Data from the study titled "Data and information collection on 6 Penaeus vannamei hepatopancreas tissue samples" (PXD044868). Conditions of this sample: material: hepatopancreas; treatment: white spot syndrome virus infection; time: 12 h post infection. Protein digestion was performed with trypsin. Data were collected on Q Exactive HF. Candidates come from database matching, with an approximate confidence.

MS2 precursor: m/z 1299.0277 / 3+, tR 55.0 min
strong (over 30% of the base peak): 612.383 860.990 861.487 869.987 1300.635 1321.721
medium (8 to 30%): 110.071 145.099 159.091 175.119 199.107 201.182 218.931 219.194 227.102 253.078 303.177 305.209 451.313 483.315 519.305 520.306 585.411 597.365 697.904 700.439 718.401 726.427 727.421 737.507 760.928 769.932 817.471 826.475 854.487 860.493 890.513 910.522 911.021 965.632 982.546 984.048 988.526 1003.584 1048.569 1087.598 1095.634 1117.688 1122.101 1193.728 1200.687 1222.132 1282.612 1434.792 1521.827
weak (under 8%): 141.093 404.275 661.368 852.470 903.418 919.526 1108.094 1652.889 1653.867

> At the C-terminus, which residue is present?
Arginine [R].

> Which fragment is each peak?
y1: 175.119
internal PE-CO: 199.107
internal PE: 227.102
y2: 303.177
b3++: 483.315
b5++: 597.365
y5: 612.383
y11++: 661.368
b7++: 697.904
y6: 726.427
b1: 737.507
b9-H2O++: 760.928
b9++: 769.932
b10-H2O++: 817.471
b10++: 826.475
y7: 854.487
b11-H2O++: 860.990
b11-NH3++: 861.487
b11++: 869.987
b12-H2O++: 910.522
b12-NH3++: 911.021
b12++: 919.526
b3: 965.632
y8: 982.546
b13++: 984.048
b14++: 1048.569
y9: 1095.634
b15++: 1122.101
b5: 1193.728
b17-H2O++: 1222.132
y11: 1321.721
y12: 1434.792
y13: 1521.827
y14: 1652.889

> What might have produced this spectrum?
(itraq8)-K(itraq8)LDLDNSGSLSVEEFMSLPELQQNPLVQR
Conf.: very strong

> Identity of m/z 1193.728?
m/z 1193.728, ion b5, the first 5 residues (KLDLD), charge 1+.